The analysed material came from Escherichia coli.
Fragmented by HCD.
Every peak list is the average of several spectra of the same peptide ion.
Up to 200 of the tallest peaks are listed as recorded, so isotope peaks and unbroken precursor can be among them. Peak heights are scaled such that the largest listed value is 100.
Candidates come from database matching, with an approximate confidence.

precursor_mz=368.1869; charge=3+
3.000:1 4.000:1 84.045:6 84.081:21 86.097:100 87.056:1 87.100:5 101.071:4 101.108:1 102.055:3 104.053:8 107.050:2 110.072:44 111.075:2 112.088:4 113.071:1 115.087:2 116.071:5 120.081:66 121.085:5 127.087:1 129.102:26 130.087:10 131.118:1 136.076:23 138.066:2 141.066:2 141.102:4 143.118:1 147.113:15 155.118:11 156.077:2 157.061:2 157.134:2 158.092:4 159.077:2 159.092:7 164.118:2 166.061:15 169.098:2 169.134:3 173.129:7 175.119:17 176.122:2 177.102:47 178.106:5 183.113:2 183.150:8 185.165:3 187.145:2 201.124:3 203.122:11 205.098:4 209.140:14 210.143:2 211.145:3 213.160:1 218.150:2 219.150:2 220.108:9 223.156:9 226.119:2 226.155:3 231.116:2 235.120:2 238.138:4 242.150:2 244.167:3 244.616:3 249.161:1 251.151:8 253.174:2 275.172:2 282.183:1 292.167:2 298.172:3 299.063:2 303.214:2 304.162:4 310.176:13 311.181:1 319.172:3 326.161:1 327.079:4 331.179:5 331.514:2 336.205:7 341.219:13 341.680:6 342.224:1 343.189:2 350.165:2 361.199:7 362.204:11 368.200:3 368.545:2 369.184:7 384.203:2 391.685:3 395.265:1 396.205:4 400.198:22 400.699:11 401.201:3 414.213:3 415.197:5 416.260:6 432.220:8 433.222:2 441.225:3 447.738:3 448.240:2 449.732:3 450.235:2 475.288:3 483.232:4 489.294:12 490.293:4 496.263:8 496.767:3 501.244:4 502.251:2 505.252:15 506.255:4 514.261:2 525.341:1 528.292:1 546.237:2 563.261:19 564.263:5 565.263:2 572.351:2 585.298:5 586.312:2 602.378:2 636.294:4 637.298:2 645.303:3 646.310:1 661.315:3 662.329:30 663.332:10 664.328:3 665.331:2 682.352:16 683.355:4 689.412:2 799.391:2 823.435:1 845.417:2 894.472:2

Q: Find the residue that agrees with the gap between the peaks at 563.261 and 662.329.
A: The match is valine (V): gap 99.068, residue mass 99.068.

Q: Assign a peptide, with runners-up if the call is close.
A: GFVHVMQER 99%

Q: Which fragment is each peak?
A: 120.081 immonium F; 177.102 a2; 110.072 immonium H; 662.329 y5; 400.198 b7(2+); 563.261 y4; 175.119 y1; 400.699 b7(2+) isotope; 663.332 y5 isotope; 432.220 y3; 104.053 immonium M; 336.205 int. VHV; 84.045 immonium E-18; 564.263 y4 isotope; 415.197 y3-17; 121.085 immonium F isotope; 178.106 a2 isotope; 101.071 immonium Q; 304.162 b3; 158.092 y1-17; 205.098 b2; 112.088 immonium R-17; 102.055 immonium E; 449.732 y7(2+); 414.213 y3-18; 401.201 b7(2+) 2nd isotope; 664.328 y5 2nd isotope; 391.685 b7-17(2+); 441.225 b4; 645.303 y5-17; 450.235 y7(2+) isotope; 384.203 int. FVH; 799.391 b7; 111.075 immonium H isotope; 546.237 y4-17; 514.261 y8-18(2+); 433.222 y3 isotope; 665.331 y5 3rd isotope; 565.263 y4 2nd isotope; 176.122 y1 isotope; 646.310 y5-17 isotope